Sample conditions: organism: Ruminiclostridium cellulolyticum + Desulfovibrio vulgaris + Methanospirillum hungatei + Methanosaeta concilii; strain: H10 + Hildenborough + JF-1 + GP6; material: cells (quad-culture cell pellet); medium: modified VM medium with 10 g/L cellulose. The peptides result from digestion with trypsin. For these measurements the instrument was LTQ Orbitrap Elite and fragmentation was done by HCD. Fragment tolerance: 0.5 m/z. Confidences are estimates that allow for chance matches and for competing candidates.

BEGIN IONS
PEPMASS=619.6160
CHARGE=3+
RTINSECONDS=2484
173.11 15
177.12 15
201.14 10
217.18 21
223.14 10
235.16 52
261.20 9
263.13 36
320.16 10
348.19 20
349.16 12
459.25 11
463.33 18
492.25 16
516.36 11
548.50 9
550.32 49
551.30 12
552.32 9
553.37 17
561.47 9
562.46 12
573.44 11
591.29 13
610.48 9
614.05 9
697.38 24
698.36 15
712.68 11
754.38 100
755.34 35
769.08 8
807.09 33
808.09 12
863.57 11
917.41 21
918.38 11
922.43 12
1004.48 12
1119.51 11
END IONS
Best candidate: YVVTAGFDSYGFSDSNK (prob. 99%)
Error: -0.2 ppm
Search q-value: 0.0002
Taxon: Ruminiclostridium cellulolyticum
Residues whose order the peaks leave open: Y1-V2, V3-G6, S13-D14, N16-K17
Matched peaks: 235.16 a2, 261.20 y2, 263.13 b2, 348.19 y3, 459.25 y8 2+, 463.33 b4 or y4, 516.36 b5-H2O, 550.32 y5, 551.30 y5 M+1, 573.44 b6-H2O, 591.29 b6, 614.05 precursor-H2O 3+, 697.38 y6, 698.36 y6 M+1, 754.38 y7, 917.41 y8, 918.38 y8 M+1, 922.43 b9-H2O, 1004.48 y9, 1119.51 y10